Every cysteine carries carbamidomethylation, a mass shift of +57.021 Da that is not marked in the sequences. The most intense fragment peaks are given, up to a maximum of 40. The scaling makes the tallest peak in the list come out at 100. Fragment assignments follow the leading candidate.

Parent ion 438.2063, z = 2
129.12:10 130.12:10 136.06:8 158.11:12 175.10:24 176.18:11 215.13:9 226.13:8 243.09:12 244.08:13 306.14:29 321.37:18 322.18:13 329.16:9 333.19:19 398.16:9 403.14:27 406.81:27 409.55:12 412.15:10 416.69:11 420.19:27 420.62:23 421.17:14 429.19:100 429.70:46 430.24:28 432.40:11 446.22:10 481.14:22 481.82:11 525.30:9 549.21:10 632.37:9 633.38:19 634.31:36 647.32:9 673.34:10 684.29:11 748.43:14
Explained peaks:
* 429.19 = precursor-18^2+
* 333.19 = y3
* 244.08 = b2
* 446.22 = y4
* 129.12 = y1-18
* 412.15 = b4-18
* 525.30 = b5-18
* 632.37 = y6
* 226.13 = b2-18
Candidates:
  ENADLGEK	probable
Formula: C35H58N10O16
Matched intensity: 26%
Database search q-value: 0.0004
Protein match: Histidine kinase/HSP90-like ATPase domain-containing protein (AB1Y20_002618, A0AB34JB56)
Protein positions: 606-613
Taxon: Prymnesium parvum

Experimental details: Organism(s): Prymnesium parvum. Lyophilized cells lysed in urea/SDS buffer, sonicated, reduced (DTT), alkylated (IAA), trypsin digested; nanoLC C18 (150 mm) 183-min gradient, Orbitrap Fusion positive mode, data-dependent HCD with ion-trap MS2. Recorded for this sample: strain: 12B1; material: lyophilized cell pellet; extract: tryptic peptides (urea/SDS lysate). For digestion, trypsin was used. Run on Orbitrap Fusion, fragmented with CID. Expect fragment mass errors of up to 0.5 m/z.